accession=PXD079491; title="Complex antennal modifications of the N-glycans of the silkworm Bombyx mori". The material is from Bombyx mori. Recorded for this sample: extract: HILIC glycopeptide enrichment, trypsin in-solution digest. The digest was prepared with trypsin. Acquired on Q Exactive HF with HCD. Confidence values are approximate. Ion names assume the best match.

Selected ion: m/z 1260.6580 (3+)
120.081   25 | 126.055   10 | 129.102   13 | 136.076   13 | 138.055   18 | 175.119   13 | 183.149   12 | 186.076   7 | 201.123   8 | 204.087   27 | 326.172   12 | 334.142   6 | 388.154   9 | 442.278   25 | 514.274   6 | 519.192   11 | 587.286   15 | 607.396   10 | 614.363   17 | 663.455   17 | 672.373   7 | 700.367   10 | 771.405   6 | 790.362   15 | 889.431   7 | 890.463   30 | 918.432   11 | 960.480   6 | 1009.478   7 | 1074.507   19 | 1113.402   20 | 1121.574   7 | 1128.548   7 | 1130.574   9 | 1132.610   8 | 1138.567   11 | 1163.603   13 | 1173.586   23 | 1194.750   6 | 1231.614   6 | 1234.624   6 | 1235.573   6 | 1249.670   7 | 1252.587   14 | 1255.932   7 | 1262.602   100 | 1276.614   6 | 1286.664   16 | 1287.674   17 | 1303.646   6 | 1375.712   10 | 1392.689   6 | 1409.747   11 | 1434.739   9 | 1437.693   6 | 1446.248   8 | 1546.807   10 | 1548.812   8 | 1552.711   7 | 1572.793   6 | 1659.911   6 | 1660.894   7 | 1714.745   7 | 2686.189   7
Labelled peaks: 120.08: immonium F | 326.17: int PID | 334.14: b3 | 587.29: int PIDGGF | 790.36: b7 | 889.43: b8 | 890.46: y9 | 1074.51: b10 | 1173.59: b11 | 1286.66: b12 | 1287.67: y13 | 1546.81: b14 | 1659.91: b15
Best hit: FGEVEEVVNAVIFLLC[+57.0215]DSASLISGVQLPIDGGFLAT
Confidence: 90%
Modifications: carbamidomethylation on C16 | Molecular formula: C172H271N39O54S | Precursor error: +3.8 ppm | Explained intensity: 25% | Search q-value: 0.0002 | Precursor neutral mass: 3778.952 Da | Residues the ladder does not order: F1-E3, V4-V7, N9-A10, F13-L14, C16-S23, G24-L27, P28-T36